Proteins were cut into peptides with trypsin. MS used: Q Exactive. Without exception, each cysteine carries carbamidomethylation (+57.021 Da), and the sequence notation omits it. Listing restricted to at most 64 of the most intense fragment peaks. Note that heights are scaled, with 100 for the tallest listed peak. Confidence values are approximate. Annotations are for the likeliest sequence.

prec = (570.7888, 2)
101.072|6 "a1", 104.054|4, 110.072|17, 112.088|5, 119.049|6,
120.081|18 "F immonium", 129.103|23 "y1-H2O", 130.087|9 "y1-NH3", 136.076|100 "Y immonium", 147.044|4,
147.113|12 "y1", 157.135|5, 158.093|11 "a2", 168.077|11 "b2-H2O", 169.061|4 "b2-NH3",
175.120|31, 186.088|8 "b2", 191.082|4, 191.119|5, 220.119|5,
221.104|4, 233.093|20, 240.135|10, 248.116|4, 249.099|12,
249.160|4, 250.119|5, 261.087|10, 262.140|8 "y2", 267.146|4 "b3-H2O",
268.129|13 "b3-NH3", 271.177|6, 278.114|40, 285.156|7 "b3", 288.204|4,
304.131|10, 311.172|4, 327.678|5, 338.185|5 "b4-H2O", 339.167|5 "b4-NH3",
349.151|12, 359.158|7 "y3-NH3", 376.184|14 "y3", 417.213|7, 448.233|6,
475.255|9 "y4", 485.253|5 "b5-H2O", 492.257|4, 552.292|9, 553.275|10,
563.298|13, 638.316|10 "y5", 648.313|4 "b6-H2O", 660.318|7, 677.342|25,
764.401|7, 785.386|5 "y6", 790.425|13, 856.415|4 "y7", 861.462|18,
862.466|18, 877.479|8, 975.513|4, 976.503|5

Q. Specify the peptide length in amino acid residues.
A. Its length is 10 residues.

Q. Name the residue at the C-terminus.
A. Lysine, symbol K.

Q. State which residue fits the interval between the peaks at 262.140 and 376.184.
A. The gap amounts to 114.044; the matching residue is asparagine (N) at residue mass 114.043.

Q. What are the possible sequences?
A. QGVAFYVNDK
Posterior probability: 99%
Other candidates: -

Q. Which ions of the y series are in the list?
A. y1, y2, y3, y4, y5, y6 and y7.

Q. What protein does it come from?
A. Transmembrane 9 superfamily member (NCU07330, Q7SA33), residues 122 to 131.